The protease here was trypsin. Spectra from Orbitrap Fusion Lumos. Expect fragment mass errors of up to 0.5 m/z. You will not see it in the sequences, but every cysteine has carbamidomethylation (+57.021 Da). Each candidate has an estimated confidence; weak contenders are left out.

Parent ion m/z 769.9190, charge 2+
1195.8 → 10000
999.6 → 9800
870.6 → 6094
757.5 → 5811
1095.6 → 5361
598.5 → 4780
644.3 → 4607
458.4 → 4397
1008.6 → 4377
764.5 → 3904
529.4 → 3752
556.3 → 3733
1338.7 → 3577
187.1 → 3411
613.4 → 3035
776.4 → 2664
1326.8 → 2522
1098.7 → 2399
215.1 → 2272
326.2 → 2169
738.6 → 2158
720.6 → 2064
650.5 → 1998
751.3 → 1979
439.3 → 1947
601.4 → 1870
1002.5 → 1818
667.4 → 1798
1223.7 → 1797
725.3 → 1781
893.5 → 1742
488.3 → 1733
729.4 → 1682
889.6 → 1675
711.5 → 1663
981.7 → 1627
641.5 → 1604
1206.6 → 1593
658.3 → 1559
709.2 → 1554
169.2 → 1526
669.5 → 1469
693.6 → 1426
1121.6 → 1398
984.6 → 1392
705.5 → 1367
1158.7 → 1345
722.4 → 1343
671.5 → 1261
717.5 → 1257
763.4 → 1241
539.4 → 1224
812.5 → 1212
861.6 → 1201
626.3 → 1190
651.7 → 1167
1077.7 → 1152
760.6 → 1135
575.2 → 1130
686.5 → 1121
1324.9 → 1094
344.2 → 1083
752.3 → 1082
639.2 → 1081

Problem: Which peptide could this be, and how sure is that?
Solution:
* DVEPVELIDAPITK (confident)

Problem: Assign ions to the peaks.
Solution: 187.1 -> a2 | 215.1 -> b2 | 326.2 -> b3-H2O | 344.2 -> b3 or y3-NH3 | 458.4 -> y4 | 529.4 -> y5 | 598.5 -> y11^2 | 644.3 -> y6 | 669.5 -> b6 | 757.5 -> y7 | 764.5 -> b7-H2O | 870.6 -> y8 | 999.6 -> y9 | 1098.7 -> y10 | 1195.8 -> y11 | 1324.9 -> y12

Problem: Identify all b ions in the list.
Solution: b2 and b6.